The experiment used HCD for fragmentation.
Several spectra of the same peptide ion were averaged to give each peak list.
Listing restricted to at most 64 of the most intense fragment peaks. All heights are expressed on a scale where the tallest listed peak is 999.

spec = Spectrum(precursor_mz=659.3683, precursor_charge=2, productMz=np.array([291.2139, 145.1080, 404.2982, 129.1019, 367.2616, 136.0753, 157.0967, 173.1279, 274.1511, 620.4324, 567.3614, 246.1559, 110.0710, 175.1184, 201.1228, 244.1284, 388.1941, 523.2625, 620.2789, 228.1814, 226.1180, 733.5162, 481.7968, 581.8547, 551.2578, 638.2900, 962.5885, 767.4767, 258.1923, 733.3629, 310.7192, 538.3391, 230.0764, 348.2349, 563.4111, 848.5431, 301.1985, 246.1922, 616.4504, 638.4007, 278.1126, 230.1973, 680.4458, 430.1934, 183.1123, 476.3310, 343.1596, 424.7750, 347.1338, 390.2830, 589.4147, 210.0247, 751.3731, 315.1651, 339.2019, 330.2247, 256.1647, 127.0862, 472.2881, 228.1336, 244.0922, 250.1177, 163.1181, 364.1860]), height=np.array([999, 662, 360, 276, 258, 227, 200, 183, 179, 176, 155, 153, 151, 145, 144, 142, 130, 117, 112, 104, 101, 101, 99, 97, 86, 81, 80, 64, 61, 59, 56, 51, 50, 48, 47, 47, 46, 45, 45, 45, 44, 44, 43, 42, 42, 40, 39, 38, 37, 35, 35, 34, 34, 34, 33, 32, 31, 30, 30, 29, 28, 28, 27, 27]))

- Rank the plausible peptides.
  (+144.10)-ENYSLYLK(+144.10)
Probability: 99%
Not ruled out: n/a

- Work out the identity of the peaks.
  [(136.0753, "immonium Y"), (145.1080, "intact tag"), (246.1559, "a1"), (274.1511, "b1"), (291.2139, "y1"), (364.1860, "internal YSL"), (388.1941, "b2"), (404.2982, "y2"), (523.2625, "a3"), (551.2578, "b3"), (567.3614, "y3"), (620.2789, "b4-H2O"), (638.2900, "b4"), (680.4458, "y4"), (733.3629, "b5-H2O"), (751.3731, "b5"), (767.4767, "y5")]

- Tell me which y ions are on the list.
  y1, y2, y3, y4 and y5.

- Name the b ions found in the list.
  b1, b2, b3, b4 and b5.

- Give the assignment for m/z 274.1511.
  The identity of the m/z 274.1511 peak is b1: the first residue (E), charge 1+.